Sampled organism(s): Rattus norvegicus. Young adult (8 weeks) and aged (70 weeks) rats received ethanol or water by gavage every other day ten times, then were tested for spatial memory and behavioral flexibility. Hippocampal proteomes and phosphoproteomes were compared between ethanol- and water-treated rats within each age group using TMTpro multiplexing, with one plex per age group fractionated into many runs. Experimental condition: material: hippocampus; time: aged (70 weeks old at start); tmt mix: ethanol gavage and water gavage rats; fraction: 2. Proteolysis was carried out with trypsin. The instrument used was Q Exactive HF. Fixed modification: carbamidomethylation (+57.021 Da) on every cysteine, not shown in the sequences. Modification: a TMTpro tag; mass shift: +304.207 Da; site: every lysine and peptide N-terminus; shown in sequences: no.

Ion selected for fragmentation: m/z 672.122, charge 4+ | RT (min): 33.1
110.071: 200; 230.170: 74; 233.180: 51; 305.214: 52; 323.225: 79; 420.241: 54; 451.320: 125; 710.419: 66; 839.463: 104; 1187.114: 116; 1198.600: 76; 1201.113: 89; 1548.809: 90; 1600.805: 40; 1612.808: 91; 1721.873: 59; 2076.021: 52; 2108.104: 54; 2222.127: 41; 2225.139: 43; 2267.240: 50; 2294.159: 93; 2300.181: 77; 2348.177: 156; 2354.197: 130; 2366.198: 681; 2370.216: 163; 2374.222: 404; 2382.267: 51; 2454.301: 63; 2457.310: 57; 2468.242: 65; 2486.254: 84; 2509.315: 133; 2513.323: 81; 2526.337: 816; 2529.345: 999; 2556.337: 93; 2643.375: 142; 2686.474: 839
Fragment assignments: y1 at 451.320 | b1 at 420.241 | cleaved tag at 305.214
ID: DCMKGEETENKK (60%)